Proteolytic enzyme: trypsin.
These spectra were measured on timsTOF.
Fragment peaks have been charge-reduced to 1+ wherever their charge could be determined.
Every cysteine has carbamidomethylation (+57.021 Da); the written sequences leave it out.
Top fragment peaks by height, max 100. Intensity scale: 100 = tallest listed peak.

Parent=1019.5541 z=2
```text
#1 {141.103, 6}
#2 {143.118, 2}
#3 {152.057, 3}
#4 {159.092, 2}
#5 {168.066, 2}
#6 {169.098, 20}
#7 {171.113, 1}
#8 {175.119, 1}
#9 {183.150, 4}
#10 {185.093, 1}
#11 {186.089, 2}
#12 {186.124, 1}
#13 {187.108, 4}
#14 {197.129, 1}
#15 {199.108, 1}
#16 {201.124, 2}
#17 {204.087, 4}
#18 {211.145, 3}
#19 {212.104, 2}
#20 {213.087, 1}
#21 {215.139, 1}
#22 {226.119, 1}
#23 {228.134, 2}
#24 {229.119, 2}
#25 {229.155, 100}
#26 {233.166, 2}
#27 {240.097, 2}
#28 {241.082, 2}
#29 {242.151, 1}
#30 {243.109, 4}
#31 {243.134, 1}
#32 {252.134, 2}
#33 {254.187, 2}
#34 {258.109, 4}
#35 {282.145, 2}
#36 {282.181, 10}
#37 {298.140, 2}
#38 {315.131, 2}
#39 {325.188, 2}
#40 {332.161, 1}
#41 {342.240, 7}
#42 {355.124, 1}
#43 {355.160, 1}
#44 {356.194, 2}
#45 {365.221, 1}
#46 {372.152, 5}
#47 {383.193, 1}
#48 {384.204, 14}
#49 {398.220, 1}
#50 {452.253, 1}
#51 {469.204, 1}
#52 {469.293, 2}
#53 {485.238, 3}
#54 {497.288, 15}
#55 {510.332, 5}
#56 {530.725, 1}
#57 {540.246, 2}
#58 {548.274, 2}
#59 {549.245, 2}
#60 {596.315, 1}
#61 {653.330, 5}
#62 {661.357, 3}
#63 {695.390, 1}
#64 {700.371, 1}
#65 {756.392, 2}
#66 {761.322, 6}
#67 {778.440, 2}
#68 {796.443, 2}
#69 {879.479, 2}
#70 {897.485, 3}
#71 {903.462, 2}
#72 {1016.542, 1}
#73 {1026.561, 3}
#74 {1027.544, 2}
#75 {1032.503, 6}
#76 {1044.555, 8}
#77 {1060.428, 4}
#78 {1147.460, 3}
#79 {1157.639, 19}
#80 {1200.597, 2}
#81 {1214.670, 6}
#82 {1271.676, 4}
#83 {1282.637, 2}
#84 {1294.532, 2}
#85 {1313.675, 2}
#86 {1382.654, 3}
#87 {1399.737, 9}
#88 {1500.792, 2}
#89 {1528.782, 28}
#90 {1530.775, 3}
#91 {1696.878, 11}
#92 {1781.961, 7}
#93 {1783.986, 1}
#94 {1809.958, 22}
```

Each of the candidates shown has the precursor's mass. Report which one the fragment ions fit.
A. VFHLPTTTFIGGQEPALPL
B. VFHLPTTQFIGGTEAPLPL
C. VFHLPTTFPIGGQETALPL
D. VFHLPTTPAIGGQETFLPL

Choose A, VFHLPTTTFIGGQEPALPL.

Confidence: near certain
Annotated peaks:
- 229.155: y2
- 342.240: y3
- 510.332: y5
- 384.204: b3
- 497.288: b4
- 695.390: b6
- 796.443: b7
- 897.485: b8
- 1044.555: b9
- 1157.639: b10
- 1214.670: b11
- 1271.676: b12
- 1399.737: b13
- 700.371: b13++
- 1528.782: b14
- 1696.878: b16
- 1809.958: b17
- 211.145: y2-H2O
- 879.479: b8-H2O
- 469.293: a4
- 1500.792: a14
- 1781.961: a17
- 141.103: internal-PA-CO
- 143.118: internal-IG-CO
- 169.098: internal-PA
- 171.113: internal-IG
- 186.089: internal-GQ
- 199.108: internal-PT
- 228.134: internal-IGG
- 240.097: internal-QE-H2O
- 243.109: internal-GGQ
- 258.109: internal-QE
- 282.181: internal-PAL
- 298.140: internal-EPA
- 315.131: internal-GQE
- 355.160: internal-QEP
- 356.194: internal-IGGQ
- 372.152: internal-GGQE
- 398.220: internal-FHL
- 548.274: internal-PTTTF
- 661.357: internal-PTTTFI